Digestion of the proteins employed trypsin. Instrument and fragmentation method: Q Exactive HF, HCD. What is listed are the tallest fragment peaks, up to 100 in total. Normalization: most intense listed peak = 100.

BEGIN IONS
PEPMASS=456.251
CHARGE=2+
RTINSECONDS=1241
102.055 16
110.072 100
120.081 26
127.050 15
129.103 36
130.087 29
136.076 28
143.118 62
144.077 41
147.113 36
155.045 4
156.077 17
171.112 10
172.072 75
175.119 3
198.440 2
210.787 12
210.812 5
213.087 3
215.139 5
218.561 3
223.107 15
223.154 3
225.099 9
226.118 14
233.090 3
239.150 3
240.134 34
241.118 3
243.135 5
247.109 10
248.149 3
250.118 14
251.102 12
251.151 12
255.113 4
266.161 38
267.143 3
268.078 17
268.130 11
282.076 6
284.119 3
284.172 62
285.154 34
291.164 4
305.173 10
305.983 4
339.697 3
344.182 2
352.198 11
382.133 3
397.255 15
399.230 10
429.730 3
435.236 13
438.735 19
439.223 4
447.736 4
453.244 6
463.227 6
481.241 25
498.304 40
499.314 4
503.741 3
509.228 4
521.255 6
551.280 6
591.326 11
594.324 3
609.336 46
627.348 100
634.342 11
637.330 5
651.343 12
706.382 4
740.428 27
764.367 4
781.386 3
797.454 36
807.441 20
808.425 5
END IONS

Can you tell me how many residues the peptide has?
It contains 8 residues.

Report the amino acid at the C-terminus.
Residue: lysine (K).

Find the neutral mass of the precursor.
The expression (m/z − 1.00728) × 2 evaluates to 910.487 Da.

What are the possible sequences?
NGLETLHK
Confidence in the match: confident, 99%
Close rivals: none found

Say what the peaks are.
- 102.055: E immonium
- 110.072: H immonium
- 129.103: y1-H2O
- 130.087: y1-NH3
- 143.118: internal GL-CO
- 144.077: a2
- 147.113: y1
- 155.045: b2-NH3
- 171.112: internal GL
- 172.072: b2
- 215.139: internal TL
- 223.154: internal LH-CO
- 243.135: internal LE
- 251.151: internal LH
- 266.161: y2-H2O
- 267.143: b3-H2O
- 268.130: b3-NH3
- 284.172: y2
- 285.154: b3
- 305.173: y5-H2O^2
- 344.182: internal LET
- 352.198: internal TLH
- 397.255: y3
- 399.230: y7^2
- 447.736: parent-NH3^2
- 481.241: internal ETLH
- 498.304: y4
- 609.336: y5-H2O
- 627.348: y5
- 740.428: y6
- 797.454: y7

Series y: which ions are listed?
y1, y2, y3, y4, y5, y6 and y7.

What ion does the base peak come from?
Identity of m/z 110.072: H immonium - the immonium ion of histidine.